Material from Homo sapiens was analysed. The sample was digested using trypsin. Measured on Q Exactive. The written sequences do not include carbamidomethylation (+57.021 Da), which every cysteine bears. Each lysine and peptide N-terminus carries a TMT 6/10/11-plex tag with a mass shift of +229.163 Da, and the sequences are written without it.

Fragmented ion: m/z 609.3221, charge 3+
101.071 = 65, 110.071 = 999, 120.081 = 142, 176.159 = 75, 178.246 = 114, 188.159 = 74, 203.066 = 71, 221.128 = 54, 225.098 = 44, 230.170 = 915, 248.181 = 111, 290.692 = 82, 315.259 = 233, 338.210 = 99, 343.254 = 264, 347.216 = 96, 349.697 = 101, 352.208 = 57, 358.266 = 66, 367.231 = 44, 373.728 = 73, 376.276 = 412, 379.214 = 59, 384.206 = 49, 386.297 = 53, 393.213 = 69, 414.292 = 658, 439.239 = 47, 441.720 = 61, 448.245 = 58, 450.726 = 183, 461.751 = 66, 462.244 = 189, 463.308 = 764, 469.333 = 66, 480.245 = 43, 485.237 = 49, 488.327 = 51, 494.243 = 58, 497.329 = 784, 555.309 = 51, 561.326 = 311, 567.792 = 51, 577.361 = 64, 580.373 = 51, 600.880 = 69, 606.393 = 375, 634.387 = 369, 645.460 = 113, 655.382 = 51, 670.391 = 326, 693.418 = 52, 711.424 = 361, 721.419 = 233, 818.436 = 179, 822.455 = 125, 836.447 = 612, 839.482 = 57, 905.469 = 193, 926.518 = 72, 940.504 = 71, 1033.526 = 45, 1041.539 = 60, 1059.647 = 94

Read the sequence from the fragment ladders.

A neutral mass of 1824.944 Da follows from the precursor at m/z 609.3221 with charge 3+.

y series, read from the C-terminus, beginning at water plus a proton (19.018):
y1 376.276: +357.258 = K(+229.16)
y2 463.308: +87.032 = S
y4 711.424: +248.116 = perhaps F + T (order unknown)
y5 839.482: +128.058 = Q
y6 926.518: +87.036 = S
y7 1041.539: +115.021 = D
Whole peptide (MH+) minus the last y ion: 784.41 = a stretch of undetermined residues

From a start of one proton (1.007), the b ions read from the N-terminal end:
b1 343.254: +342.247 = L/I with the terminal +229.16
b2 414.292: +71.038 = A
b3 561.326: +147.034 = M(+15.99)

Joining the ladders at b 561.326 and y 1041.539: 224.09 = perhaps H + S (order unknown)

Partial sequence: LAM(ox)<224.09>DSQ<248.116>SK. L stands for leucine or isoleucine, which have the same mass.

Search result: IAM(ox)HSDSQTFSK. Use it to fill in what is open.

HS weighs 224.091, for the gap of 224.09.
TF weighs 248.116, for the gap of 248.116.
Its calculated mass is 1824.945 Da, and the precursor gives 1824.944.

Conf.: confident
Ion assignments:
y1	376.276
y2	463.308
y4	711.424
y5	839.482
y6	926.518
y7	1041.539
b1	343.254
b2	414.292
b3	561.326
b4++	349.697
b5++	393.213
b6++	450.726
b7++	494.243
y1-H2O	358.266
y4-H2O	693.418
y5-NH3	822.455
b3-CH4SO	497.329
b4-CH4SO	634.387
b5-CH4SO	721.419
b5-H2O++	384.206
b6-CH4SO	836.447
b6-H2O++	441.720
b7-H2O++	485.237
a1	315.259
a2	386.297
internal SD	203.066
internal HS	225.098
imm. Q	101.071
imm. H	110.071
imm. F	120.081
whole tag	230.170